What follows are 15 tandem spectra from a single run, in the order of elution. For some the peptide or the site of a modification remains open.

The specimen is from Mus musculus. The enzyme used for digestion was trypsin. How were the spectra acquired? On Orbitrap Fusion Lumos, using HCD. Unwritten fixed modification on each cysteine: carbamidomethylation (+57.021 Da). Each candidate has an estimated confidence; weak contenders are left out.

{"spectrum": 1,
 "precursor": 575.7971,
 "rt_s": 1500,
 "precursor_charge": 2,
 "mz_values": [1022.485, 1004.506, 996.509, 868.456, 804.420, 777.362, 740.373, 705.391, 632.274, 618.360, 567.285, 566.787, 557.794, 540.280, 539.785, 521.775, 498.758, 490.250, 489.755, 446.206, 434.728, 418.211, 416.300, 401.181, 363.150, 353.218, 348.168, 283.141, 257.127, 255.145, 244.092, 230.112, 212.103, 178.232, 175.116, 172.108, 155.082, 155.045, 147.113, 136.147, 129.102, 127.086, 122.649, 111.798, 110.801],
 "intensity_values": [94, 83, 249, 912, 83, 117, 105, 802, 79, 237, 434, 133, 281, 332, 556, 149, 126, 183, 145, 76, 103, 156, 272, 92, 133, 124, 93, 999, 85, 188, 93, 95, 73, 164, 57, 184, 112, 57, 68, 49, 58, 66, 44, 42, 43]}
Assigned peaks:
- y1, 147.113
- y3, 416.300
- y5, 618.360
- y6, 705.391
- y7, 868.456
- y7++, 434.728
- y8, 996.509
- y8++, 498.758
- b2, 155.082
- b3, 283.141
- b4, 446.206
- y1-H2O, 129.102
- y8-H2O++, 489.755
- y8-NH3++, 490.250
- a2, 127.086
- a3, 255.145
- a4, 418.211
- p-H2O++, 566.787
- p-NH3++, 567.285
Likeliest peptide: (+26.02)-AGQYSSDLRK, probability 50%

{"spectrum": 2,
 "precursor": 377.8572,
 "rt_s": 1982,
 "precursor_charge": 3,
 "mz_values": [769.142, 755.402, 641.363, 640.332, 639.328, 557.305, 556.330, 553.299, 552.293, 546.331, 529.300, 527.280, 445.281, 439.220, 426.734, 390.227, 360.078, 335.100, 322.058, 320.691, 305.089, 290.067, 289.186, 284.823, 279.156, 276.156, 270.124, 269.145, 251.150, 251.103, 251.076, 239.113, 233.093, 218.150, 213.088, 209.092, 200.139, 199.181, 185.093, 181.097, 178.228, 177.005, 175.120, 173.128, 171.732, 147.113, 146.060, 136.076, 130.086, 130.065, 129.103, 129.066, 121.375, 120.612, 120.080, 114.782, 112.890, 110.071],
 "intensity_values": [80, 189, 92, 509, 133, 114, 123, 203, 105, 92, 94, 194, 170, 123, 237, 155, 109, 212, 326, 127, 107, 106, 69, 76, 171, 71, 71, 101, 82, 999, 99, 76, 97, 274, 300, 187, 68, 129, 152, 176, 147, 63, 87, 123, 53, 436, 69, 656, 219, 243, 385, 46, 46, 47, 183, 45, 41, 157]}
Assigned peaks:
- y1, 147.113
- y2, 218.150
- y3, 289.186
- y4, 390.227
- y6++, 320.691
- y7, 755.402
- y8++, 426.734
- y8+++, 284.823
- y1-H2O, 129.103
- y1-NH3, 130.086
- y2-H2O, 200.139
- a2, 251.103
- immonium H, 110.071
- immonium Y, 136.076
Likeliest peptide: DYPDIHTAAK isolated at M+1, probability 99%
Formula: C50H75N13O17 | Taxon: Mus musculus

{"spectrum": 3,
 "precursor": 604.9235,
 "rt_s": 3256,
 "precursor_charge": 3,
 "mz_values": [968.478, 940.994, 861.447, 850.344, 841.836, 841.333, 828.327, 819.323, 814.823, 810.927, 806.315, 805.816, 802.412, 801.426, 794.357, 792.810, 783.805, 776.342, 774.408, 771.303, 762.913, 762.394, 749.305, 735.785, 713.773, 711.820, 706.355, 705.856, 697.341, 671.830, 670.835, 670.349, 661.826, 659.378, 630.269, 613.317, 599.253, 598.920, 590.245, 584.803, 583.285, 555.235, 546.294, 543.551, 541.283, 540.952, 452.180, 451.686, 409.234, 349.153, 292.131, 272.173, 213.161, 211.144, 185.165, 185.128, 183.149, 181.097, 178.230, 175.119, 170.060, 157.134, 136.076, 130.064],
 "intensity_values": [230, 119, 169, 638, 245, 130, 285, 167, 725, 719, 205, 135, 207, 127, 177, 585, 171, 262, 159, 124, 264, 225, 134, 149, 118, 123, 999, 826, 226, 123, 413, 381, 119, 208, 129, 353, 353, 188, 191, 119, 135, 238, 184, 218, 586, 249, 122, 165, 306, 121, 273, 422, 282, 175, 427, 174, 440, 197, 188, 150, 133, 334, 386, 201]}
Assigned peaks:
- y1, 175.119
- y4, 555.235
- y12++, 735.785
- y13++, 771.303
- y14++, 814.823
- y14+++, 543.551
- y15++, 850.344
- b2, 185.128
- y14-H2O++, 805.816
- y15-H2O++, 841.333
- a2, 157.134
- p-H2O+++, 598.920
- internal AYG, 292.131
- immonium Y, 136.076
- p-H2O+++ M+1, 599.253
- y14-H2O++ M+1, 806.315
- y15-H2O++ M+1, 841.836
Likeliest peptide: LASAYGATELQDYCGR with a calcium ion in place of two protons (+37.947 Da) (unlocalised), probability 40%

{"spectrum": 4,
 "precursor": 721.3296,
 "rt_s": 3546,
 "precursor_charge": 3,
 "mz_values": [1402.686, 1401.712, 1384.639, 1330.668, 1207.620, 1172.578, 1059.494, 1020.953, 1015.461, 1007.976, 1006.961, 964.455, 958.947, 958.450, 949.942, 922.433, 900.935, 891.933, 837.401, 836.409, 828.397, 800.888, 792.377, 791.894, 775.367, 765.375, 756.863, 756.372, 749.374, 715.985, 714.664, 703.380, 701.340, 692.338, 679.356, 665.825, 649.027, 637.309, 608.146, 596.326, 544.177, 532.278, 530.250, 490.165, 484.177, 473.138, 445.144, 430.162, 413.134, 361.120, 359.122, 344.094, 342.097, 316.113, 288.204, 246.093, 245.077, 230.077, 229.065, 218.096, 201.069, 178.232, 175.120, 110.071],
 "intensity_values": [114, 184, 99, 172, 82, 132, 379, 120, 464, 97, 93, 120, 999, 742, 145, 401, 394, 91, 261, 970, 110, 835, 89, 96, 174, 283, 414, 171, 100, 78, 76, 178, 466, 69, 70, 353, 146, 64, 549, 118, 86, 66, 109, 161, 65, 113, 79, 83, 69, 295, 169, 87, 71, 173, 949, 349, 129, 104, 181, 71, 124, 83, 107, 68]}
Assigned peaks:
- y1, 175.120
- y2, 288.204
- y4, 532.278
- y6, 775.367
- y7, 922.433
- y8, 1059.494
- y8++, 530.250
- y9, 1172.578
- y10++, 637.309
- y11, 1330.668
- y11++, 665.825
- y12++, 701.340
- y13++, 765.375
- y14++, 800.888
- y15++, 836.409
- y16++, 900.935
- y17++, 958.450
- y18++, 1015.461
- b2, 246.093
- b3, 361.120
- b4, 490.165
- y12-NH3, 1384.639
- y12-H2O++, 692.338
- y13-H2O++, 756.372
- y13-NH3++, 756.863
- y14-H2O++, 791.894
- y14-NH3++, 792.377
- y16-H2O++, 891.933
- y17-NH3++, 949.942
- y18-NH3++, 1006.961
- b2-NH3, 229.065
- b3-NH3, 344.094
- b4-NH3, 473.138
- b5-NH3, 544.177
- a2, 218.096
- internal ND, 230.077
- internal DE, 245.077
- internal DEA, 316.113
- internal NDE, 359.122
- internal NDEA, 430.162
- immonium H, 110.071
- y17++ M+1, 958.947
Likeliest peptide: MNDEAAQAGTLHFNEEDLR isolated at M+1, probability 99%
Formula: C89H137N27O34S | Taxon: Mus musculus

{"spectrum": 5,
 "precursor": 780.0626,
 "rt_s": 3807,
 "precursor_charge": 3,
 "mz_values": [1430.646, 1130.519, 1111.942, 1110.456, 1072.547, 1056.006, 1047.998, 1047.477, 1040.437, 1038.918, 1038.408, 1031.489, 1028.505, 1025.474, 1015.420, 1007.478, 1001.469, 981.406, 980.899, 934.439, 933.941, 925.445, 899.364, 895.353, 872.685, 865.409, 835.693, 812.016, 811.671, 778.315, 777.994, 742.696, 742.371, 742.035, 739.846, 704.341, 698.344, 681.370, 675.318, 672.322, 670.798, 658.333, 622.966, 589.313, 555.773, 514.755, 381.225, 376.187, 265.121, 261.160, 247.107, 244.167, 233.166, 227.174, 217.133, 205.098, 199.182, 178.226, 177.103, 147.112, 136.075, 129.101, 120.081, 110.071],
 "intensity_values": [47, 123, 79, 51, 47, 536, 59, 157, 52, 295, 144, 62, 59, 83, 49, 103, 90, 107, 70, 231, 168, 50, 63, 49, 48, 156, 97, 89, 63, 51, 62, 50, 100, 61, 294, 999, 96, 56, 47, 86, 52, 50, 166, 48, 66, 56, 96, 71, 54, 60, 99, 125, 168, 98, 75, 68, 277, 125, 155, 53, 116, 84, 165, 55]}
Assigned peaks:
- y1, 147.112
- y3, 381.225
- y5, 658.333
- y8, 1001.469
- y9, 1130.519
- y11, 1430.646
- y14++, 865.409
- y15++, 933.941
- y16++, 1007.478
- y17++, 1056.006
- y17+++, 704.341
- y18+++, 742.035
- b2, 227.174
- y1-H2O, 129.101
- y15-NH3++, 925.445
- y17-NH3++, 1047.477
- a2, 199.182
- internal PFHSVI, 681.370
- immonium H, 110.071
- immonium F, 120.081
- immonium Y, 136.075
- y18+++ M+1, 742.371
- y15++ M+1, 934.439
Likeliest peptide: ILPFHSVIYHEDDINYPHK isolated at M+1, probability 99%
Formula: C110H157N27O30 | Taxon: Mus musculus

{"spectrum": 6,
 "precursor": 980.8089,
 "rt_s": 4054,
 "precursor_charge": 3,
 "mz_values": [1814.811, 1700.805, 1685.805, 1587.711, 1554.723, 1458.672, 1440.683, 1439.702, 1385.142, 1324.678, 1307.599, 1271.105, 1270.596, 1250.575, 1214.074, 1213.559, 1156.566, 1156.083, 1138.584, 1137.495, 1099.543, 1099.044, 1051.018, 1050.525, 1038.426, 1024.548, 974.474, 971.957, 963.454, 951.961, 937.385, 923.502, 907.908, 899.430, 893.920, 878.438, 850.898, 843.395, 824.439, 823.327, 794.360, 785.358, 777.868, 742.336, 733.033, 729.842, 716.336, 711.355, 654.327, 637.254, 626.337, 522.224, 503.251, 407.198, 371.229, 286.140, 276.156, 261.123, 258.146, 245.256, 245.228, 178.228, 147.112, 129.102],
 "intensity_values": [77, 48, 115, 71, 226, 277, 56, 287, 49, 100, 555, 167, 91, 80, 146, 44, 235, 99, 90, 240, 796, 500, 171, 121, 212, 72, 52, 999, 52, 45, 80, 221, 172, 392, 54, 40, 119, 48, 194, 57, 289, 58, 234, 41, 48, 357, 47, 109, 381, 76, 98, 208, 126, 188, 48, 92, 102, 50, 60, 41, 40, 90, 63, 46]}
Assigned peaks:
- y6, 716.336
- y18++, 1050.525
- y19++, 1099.044
- y21++, 1213.559
- y22++, 1270.596
- b3, 286.140
- b7, 742.336
- y8-NH3, 899.430
- y11-NH3, 1250.575
- a3, 258.146
- p-NH3+++, 974.474
- y18++ M+1, 1051.018
- y19++ M+1, 1099.543
- y22++ M+1, 1271.105
Likeliest peptide: VADINDNPPTFSRPFYSTSISENNPR isolated at M+2, probability 45% / VADINDN(+0.98)PPTFSRPFYSTSISENNPR isolated at M+1, probability 10% / VADINDNPPTFSRPFYSTSISEN(+0.98)NPR isolated at M+1, probability 5%

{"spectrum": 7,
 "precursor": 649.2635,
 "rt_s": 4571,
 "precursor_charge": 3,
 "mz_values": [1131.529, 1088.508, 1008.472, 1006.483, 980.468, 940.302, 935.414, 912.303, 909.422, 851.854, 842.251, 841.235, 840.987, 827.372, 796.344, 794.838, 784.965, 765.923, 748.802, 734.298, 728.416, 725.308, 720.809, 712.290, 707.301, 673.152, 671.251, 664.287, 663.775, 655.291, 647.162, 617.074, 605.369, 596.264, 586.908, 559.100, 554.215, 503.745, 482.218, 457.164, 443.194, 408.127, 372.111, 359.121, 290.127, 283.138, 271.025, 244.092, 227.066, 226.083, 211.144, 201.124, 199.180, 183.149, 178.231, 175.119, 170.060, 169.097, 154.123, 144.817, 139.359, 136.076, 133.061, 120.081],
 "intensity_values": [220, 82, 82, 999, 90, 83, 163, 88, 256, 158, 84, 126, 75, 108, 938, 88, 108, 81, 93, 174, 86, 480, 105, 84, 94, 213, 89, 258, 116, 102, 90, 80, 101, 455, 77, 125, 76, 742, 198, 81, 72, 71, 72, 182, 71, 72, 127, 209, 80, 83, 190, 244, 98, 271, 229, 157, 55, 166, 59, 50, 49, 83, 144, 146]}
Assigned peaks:
- y1, 175.119
- y3, 482.218
- y4, 596.264
- y5, 725.308
- y6, 796.344
- y7, 909.422
- y8, 1006.483
- y8++, 503.745
- y14++, 851.854
- b2, 244.092
- b4, 559.100
- b5, 673.152
- b7, 841.235
- b8, 940.302
- y5-H2O, 707.301
- y9-NH3, 1088.508
- b2-H2O, 226.083
- b2-NH3, 227.066
- a8, 912.303
- internal PA, 169.097
- internal PL-CO, 183.149
- internal PL, 211.144
- immonium F, 120.081
Likeliest peptide: DQDFNPAVPLAENFCR with an iron(III) ion in place of three protons (+52.911 Da) (unlocalised), probability 90%
Taxon: Bos taurus

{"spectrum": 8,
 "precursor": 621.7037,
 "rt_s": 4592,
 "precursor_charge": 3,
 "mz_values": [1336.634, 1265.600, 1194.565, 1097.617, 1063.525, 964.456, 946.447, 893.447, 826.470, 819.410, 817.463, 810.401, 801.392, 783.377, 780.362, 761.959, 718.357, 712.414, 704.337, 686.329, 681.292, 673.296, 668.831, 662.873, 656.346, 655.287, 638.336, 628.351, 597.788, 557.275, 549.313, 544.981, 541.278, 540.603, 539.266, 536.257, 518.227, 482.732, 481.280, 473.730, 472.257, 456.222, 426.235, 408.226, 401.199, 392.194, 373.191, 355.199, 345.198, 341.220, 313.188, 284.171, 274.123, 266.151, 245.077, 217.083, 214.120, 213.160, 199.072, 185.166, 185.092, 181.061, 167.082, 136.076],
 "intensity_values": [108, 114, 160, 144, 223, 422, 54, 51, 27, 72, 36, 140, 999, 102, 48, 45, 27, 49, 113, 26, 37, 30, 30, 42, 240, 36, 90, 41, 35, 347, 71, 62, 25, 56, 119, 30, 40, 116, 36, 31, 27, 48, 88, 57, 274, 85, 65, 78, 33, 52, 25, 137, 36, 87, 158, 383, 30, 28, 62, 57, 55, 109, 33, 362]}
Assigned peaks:
- y9, 1097.617
- y9++, 549.313
- y11++, 662.873
- y12++, 712.414
- b2, 213.160
- b3, 341.220
- y14-NH3++, 817.463
- a2, 185.166
Likeliest peptide: VLQVVNLPLVERPVCK, probability 25% / VLQVVNLPIVERPVCK, probability 25%

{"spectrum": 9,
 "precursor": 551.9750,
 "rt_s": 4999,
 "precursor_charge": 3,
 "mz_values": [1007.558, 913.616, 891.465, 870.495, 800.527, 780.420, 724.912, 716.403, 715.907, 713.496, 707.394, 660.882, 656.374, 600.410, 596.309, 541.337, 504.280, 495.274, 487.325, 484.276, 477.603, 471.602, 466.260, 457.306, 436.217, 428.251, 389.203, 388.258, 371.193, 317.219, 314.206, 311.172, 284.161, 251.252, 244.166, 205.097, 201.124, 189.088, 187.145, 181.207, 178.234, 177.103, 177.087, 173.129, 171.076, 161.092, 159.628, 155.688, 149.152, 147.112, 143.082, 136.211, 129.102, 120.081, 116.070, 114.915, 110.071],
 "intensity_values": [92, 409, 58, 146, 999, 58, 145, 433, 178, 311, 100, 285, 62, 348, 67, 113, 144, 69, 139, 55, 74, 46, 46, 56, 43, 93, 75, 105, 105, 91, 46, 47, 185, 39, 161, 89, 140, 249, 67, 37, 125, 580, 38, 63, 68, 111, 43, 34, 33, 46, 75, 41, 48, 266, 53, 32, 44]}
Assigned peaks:
- y1, 147.112
- y2, 244.166
- y4, 428.251
- y5, 541.337
- y8, 870.495
- y9, 1007.558
- y9++, 504.280
- y12++, 660.882
- y13++, 724.912
- b2, 205.097
- y1-H2O, 129.102
- y9-H2O++, 495.274
- y13-H2O++, 715.907
- y13-NH3++, 716.403
- a2, 177.103
- internal SLI, 314.206
- immonium H, 110.071
- immonium F, 120.081
Likeliest peptide: GFQSLIHTLDLPSPK isolated at M+1, probability 98%
Formula: C76H121N19O22

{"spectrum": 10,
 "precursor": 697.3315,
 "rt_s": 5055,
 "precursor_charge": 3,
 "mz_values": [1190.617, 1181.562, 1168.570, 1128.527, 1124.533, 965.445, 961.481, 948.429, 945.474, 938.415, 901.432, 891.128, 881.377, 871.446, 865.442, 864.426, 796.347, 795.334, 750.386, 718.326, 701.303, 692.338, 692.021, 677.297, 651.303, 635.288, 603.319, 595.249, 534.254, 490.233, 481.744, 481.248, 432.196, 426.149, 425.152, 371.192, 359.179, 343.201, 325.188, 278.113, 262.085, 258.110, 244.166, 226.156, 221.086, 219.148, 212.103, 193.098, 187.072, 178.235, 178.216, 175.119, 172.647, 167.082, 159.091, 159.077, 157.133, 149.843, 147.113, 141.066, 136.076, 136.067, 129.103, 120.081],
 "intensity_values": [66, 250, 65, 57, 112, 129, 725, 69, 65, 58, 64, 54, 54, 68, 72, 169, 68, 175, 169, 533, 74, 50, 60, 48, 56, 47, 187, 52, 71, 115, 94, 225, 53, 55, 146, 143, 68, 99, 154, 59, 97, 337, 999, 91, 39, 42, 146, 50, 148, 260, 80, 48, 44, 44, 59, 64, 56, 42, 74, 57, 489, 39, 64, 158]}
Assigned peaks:
- y1, 147.113
- y2, 244.166
- y4, 490.233
- y5, 603.319
- y6, 750.386
- y7, 864.426
- y8, 961.481
- y8++, 481.248
- y9, 1124.533
- y10, 1181.562
- b2, 187.072
- b3, 258.110
- b4, 371.192
- b5, 534.254
- b7, 795.334
- b9, 965.445
- y1-H2O, 129.103
- y2-H2O, 226.156
- b9-NH3, 948.429
- a2, 159.077
- internal PN, 212.103
- internal NM(+15.99), 262.085
- internal YN, 278.113
- internal YNM(+15.99), 425.152
- internal PNFIMD, 718.326
- immonium F, 120.081
- immonium Y, 136.076
Likeliest peptide: ADAIYNM(+15.99)IGYPNFIMDPK isolated at M+1, probability 99%
Formula: C95H141N21O28S2 | Taxon: Mus musculus

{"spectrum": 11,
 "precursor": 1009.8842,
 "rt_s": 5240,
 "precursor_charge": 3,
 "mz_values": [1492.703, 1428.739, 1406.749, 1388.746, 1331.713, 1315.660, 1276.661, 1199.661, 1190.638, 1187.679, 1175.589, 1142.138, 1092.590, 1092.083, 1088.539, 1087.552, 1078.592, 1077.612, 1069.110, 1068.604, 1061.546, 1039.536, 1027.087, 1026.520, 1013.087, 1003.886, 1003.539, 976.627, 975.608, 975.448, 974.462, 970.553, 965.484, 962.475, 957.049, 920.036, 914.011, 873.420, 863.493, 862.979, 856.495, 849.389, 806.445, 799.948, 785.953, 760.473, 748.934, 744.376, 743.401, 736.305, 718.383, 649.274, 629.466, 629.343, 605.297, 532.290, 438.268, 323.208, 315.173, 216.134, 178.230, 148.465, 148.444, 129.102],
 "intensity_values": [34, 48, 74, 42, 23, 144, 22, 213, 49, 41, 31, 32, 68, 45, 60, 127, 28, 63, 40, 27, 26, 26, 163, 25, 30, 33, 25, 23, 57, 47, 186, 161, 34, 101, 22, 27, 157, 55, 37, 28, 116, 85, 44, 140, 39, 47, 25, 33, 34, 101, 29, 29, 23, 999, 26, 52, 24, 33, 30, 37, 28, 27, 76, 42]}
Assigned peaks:
- y4, 532.290
- y5, 629.343
- y5++, 315.173
- y6, 744.376
- y7, 873.420
- y8, 974.462
- y9, 1087.552
- y11, 1315.660
- y12, 1428.739
- y19++, 1026.520
- b2, 216.134
- b9, 975.608
- b11, 1187.679
- b13, 1331.713
- b14, 1388.746
- b15++, 743.401
- b16++, 799.948
- b17++, 856.495
- b18++, 914.011
- b19++, 970.553
- b20++, 1027.087
- b21++, 1077.612
- b22++, 1142.138
- b23++, 1199.661
- b21-H2O++, 1068.604
- b21-NH3++, 1069.110
- b23-H2O++, 1190.638
- p-H2O+++, 1003.539
- p-NH3+++, 1003.886
- internal KPP, 323.208
Likeliest peptide: SKPPKPQVLPDSGGPLIDLLTEDPPPYR isolated at M+1, probability 99%
Formula: C138H220N34O42 | Taxon: Mus musculus

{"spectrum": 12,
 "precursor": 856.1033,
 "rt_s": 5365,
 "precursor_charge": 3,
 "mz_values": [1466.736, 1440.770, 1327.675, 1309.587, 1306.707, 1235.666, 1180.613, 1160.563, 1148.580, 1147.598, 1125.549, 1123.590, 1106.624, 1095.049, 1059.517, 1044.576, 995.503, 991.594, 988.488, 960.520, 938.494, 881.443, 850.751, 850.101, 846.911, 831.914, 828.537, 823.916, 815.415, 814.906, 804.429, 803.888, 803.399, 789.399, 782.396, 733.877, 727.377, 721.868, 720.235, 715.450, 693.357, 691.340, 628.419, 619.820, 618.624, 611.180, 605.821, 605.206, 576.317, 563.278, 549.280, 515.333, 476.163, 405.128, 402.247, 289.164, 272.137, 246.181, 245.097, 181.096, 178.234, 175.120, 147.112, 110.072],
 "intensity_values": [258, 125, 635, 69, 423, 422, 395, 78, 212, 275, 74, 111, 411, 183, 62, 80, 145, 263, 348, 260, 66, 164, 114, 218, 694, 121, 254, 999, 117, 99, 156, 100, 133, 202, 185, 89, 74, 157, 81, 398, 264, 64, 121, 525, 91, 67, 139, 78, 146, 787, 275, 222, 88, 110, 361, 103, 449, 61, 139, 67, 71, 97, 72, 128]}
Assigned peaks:
- y1, 147.112
- y2, 246.181
- y6, 576.317
- y7, 691.340
- y8, 804.429
- y10, 960.520
- y11, 1123.590
- y12, 1180.613
- y13, 1327.675
- y14, 1440.770
- y15++, 789.399
- y22++, 1147.598
- b2, 272.137
- b7, 727.377
- b9, 988.488
- b10, 1125.549
- b10++, 563.278
- b11++, 619.820
- b12++, 693.357
- b13++, 721.868
- b14++, 803.399
- b15++, 831.914
- b16++, 881.443
- b18++, 995.503
- b20++, 1059.517
- b21++, 1095.049
- b22++, 1160.563
- p-NH3+++, 850.101
- immonium H, 110.072
Likeliest peptide: RN(+0.98)GVGLEFNHLFGYGVLDAGAMVK isolated at M+1, probability 90%
Formula: C116H177N31O33S | Taxon: Mus musculus

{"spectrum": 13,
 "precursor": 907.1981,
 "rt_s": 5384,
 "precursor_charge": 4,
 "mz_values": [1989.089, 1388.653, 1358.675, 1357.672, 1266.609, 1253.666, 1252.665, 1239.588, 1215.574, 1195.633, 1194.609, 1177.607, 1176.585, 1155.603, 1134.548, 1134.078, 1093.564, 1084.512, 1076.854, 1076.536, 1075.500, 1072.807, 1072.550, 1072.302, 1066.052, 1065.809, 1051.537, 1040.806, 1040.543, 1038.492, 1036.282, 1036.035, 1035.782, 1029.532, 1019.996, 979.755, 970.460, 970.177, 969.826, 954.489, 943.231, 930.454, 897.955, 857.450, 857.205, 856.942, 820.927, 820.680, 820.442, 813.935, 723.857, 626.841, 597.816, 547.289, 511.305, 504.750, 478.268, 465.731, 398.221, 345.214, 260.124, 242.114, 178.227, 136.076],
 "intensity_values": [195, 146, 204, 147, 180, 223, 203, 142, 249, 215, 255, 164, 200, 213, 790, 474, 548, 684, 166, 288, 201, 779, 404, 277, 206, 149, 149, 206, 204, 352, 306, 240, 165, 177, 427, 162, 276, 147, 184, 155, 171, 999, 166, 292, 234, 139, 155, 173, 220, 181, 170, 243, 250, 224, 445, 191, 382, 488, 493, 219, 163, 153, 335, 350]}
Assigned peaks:
- y4, 478.268
- y8, 930.454
- y8++, 465.731
- y9, 1029.532
- y16++, 970.460
- y17++, 1019.996
- y18++, 1084.512
- y20++, 1215.574
- y26+++, 1038.492
- b3, 398.221
- b4, 511.305
- b9, 1093.564
- b9++, 547.289
- b10, 1194.609
- b10++, 597.816
- b11, 1357.672
- y18-H2O++, 1075.500
- b9-NH3, 1076.536
- b10-NH3, 1177.607
- immonium Y, 136.076
- b11 M+1, 1358.675
Likeliest peptide: IFHLPLQEDTYVEVDLEHEWTVPSHMPFSK isolated at M+2, probability 90%
Formula: C168H243N39O49S | Taxon: Mus musculus

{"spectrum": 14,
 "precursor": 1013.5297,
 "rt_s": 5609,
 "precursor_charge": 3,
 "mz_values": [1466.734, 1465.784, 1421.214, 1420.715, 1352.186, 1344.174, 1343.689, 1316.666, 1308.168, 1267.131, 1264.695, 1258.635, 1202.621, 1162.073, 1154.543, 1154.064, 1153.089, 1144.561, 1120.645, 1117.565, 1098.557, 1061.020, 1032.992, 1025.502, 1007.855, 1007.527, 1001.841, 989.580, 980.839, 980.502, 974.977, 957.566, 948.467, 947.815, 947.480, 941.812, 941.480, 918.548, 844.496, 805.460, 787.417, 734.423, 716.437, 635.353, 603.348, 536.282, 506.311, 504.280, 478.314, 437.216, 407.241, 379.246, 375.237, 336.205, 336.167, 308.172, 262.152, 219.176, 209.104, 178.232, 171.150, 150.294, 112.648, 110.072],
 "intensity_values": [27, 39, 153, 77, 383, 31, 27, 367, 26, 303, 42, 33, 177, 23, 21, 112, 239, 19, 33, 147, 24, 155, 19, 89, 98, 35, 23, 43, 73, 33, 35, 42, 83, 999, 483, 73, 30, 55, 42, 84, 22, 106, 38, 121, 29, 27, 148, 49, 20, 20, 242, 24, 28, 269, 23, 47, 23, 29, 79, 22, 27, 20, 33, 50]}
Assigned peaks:
- y2, 262.152
- y3, 375.237
- y4, 504.280
- y5, 603.348
- y6, 716.437
- y7, 844.496
- y8, 957.566
- y9, 1120.645
- y11, 1264.695
- y13, 1465.784
- y17++, 974.977
- y18++, 1025.502
- y19++, 1061.020
- y20++, 1117.565
- y21++, 1153.089
- y22++, 1202.621
- y23++, 1267.131
- y24++, 1316.666
- y25++, 1352.186
- y26++, 1420.715
- y26+++, 947.480
- y27+++, 980.502
- b3, 336.205
- b4, 407.241
- b5, 506.311
- b6, 635.353
- b7, 734.423
- b8, 805.460
- b9, 918.548
- b10, 989.580
- b15++, 787.417
- b22++, 1162.073
- y21-NH3++, 1144.561
- y23-NH3++, 1258.635
- y24-NH3++, 1308.168
- y25-NH3++, 1343.689
- b20-NH3++, 1032.992
- a2, 171.150
- a4, 379.246
- a5, 478.314
- p-H2O+++, 1007.527
- p-NH3+++, 1007.855
- internal HA, 209.104
- internal VHA, 308.172
- internal HAVE, 437.216
- immonium H, 110.072
- y26+++ M+1, 947.815
- y27+++ M+1, 980.839
- y26++ M+1, 1421.214
Likeliest peptide: VVHAVEVALATFNAESNGSYLQLVEISR plus a sodium ion in place of a proton (+21.982 Da), site not determined, probability 90%
Taxon: Bos taurus

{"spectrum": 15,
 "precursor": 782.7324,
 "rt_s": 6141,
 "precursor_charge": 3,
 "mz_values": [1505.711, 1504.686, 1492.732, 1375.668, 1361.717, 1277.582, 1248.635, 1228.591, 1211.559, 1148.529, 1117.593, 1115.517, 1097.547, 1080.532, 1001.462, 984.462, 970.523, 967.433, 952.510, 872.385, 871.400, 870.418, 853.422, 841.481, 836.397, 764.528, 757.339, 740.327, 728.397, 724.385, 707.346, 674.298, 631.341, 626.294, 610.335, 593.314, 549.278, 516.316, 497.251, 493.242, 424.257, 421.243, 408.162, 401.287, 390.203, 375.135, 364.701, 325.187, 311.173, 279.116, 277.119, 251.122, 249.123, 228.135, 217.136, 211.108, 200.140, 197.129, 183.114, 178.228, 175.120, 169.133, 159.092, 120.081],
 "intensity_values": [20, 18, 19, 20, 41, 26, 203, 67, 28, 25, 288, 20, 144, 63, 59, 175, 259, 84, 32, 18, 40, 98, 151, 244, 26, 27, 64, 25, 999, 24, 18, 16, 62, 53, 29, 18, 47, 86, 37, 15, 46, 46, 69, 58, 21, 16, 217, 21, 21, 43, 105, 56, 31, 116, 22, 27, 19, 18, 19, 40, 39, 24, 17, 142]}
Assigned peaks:
- y1, 175.120
- y3, 401.287
- y4, 516.316
- y5, 631.341
- y6, 728.397
- y6++, 364.701
- y7, 841.481
- y7++, 421.243
- y8, 970.523
- y9, 1117.593
- y10, 1248.635
- y11, 1361.717
- b2, 228.135
- b3, 325.187
- b4, 424.257
- b5, 610.335
- b6, 724.385
- b7, 853.422
- b8, 984.462
- b9, 1097.547
- b10, 1228.591
- b11, 1375.668
- b12, 1504.686
- y8-H2O, 952.510
- b2-NH3, 211.108
- b5-NH3, 593.314
- b6-NH3, 707.346
- b7-NH3, 836.397
- b8-NH3, 967.433
- b9-NH3, 1080.532
- b10-NH3, 1211.559
- a2, 200.140
- internal PV-CO, 169.133
- internal PV, 197.129
- internal FE-CO, 249.123
- internal MF-CO, 251.122
- internal FE, 277.119
- internal MF, 279.116
- internal NPV, 311.173
- internal NEM, 375.135
- internal FEL, 390.203
- internal MFE, 408.162
- internal NPVW, 497.251
- internal PVWNE, 626.294
- internal PVWNEM, 757.339
- immonium F, 120.081
- immonium W, 159.092
Likeliest peptide: INPVWNEMIMFELPDDLLR isolated at M+1, probability 99%
Formula: C107H165N25O30S2 | Taxon: Mus musculus